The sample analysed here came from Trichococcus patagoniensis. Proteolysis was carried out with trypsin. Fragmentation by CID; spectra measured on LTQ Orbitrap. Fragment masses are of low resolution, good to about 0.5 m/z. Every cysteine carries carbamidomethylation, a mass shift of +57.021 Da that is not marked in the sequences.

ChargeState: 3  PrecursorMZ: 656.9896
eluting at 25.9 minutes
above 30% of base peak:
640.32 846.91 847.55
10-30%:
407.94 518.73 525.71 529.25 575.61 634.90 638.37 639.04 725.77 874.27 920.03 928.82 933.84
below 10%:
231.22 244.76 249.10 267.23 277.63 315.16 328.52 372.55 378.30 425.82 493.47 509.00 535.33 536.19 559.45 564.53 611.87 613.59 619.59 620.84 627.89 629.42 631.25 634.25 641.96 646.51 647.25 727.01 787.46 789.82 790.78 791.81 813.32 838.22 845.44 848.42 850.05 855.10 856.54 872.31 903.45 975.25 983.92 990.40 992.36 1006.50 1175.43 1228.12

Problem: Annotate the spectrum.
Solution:
277.63  b2
493.47  y4
575.61  y10^2
838.22  y15-H2O^2
846.91  y15^2
928.82  y16^2
933.84  b8

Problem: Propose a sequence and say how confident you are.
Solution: LYNQGMILGENNEKMSK, probability 99%

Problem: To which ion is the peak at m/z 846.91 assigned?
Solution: m/z 846.91 corresponds to y15^2, i.e. the last 15 residues (NQGMILGENNEKMSK), charge 2+.

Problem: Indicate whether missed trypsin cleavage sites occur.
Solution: 1, after K14.